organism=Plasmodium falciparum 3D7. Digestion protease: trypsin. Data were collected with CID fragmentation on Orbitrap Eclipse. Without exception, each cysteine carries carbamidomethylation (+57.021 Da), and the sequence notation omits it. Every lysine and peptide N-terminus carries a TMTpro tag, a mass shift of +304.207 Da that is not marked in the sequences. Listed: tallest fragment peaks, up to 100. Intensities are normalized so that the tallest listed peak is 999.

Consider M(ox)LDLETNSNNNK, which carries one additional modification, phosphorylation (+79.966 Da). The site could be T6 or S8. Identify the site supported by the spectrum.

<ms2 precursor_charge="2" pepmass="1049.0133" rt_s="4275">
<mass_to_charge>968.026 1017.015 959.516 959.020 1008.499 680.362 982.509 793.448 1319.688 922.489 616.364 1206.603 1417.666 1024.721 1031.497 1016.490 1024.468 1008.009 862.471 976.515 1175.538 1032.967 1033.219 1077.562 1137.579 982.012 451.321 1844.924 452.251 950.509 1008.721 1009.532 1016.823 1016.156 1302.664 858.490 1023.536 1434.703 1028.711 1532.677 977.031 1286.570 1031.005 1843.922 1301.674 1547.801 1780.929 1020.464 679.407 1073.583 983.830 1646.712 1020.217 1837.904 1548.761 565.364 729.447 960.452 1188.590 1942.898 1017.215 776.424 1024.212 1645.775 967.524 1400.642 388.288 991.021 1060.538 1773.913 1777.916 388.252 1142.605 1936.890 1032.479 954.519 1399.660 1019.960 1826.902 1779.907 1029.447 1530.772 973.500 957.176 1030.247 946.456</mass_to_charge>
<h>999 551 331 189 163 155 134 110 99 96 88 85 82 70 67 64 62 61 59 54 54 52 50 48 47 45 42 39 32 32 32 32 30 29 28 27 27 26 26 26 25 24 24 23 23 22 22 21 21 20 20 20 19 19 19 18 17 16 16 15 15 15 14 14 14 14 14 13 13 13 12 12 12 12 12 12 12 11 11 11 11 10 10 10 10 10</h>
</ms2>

The modification is located at S8, i.e. M(ox)LDLETNS(ph)NNNK. What is seen for y5 at 960.452, b6 at 1023.536 and b7 at 1137.579 fits S8 and does not fit T6.

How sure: 0.99
Marked peaks: y1 (451.32), b1 (452.25), y2 (565.36), b3-CH4SO (616.36), y3 (679.41), b3 (680.36), b4-CH4SO (729.45), y4-NH3 (776.42), b4 (793.45), b5-CH4SO (858.49), y5-H3PO4 (862.47), b5 (922.49), y5 (960.45), y6-H3PO4 (976.52), precursor-CH4SO²⁺ (1017.02), b6 (1023.54), b7-CH4SO (1073.58), y7-H3PO4 (1077.56), b7 (1137.58), y7 (1175.54), b8-H3PO4 (1206.60), b8-H2O (1286.57), y9-H3PO4 (1319.69), y9-H2O (1399.66), y9-NH3 (1400.64), y9 (1417.67), b10 (1532.68), y11-H3PO4 (1547.80), y11 (1645.78), b11 (1646.71)